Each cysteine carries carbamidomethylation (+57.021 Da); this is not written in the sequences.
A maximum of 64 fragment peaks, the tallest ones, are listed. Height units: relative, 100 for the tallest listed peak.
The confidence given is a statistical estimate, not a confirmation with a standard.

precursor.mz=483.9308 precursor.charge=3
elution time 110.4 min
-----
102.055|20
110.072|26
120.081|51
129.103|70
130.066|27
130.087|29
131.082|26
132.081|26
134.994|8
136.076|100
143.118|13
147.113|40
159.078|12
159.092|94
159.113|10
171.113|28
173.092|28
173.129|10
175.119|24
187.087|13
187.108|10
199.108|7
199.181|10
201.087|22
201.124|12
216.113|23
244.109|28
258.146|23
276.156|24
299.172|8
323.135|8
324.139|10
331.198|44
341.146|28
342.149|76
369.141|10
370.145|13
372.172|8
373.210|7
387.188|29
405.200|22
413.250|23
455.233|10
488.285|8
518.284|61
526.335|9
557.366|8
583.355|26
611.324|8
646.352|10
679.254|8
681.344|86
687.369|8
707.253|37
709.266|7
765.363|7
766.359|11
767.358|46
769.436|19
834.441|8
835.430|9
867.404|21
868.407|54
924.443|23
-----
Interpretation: KVQGIGWYLEEK
Confidence: 0.99
Mods: none
Formula: C68H104N16O19
Calculated mass: 1448.7664 Da
Error: +2.9 ppm
Bond coverage: 8 of 11
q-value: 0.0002
Protein's organism: Mus musculus
Residues whose order the peaks leave open: K1-G4
Marked peaks:
102.055	immonium E
129.103	y(1)-H2O
130.066	y(2)-NH3++
130.087	y(1)-NH3
136.076	immonium Y
143.118	int. GI-CO
147.113	y(1)
159.092	immonium W
171.113	int. GI
216.113	int. GW-CO
244.109	int. GW
258.146	y(2)-H2O
276.156	y(2)
299.172	int. QGI
387.188	y(3)-H2O
405.200	y(3)
413.250	b(4)
518.284	y(4)
526.335	b(5)
583.355	b(6)
681.344	y(5)
769.436	b(7)
924.443	y(7)

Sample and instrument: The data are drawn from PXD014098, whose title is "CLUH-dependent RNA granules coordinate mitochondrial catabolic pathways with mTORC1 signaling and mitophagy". The origin of the sample is Mus musculus. Sample conditions: material: primary hepatocytes; genotype: liver-specific Cluh knockout. Enzyme: trypsin. Fragmentation was carried out by HCD, with Q Exactive as the instrument.